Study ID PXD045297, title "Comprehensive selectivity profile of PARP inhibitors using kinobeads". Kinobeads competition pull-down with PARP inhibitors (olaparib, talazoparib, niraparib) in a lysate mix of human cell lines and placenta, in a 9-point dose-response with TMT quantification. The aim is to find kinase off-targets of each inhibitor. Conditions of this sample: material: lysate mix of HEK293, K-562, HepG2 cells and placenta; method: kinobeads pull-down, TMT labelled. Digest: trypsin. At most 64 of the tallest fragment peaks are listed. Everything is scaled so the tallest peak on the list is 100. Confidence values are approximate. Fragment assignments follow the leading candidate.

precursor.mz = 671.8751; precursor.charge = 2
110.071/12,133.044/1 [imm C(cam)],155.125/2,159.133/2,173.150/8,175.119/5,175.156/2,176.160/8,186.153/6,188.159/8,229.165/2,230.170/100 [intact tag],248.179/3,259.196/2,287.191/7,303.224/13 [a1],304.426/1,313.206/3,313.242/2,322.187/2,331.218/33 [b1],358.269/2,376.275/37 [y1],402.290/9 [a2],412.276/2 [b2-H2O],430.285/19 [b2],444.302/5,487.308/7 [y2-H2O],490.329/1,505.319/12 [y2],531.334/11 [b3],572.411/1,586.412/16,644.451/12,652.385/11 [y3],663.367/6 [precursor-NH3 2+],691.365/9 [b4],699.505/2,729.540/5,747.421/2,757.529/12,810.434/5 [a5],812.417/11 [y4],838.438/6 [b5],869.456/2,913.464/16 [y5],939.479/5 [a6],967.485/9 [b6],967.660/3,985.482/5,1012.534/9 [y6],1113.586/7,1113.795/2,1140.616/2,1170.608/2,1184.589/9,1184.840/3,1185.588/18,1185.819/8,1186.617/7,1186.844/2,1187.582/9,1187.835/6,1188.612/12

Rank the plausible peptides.
[TMT6plex]-TVTC[Carbamidomethyl]FEK[TMT6plex] (near certain)

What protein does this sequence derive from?
Tyrosine-protein kinase JAK1 (JAK1, P23458), residues 478 to 484.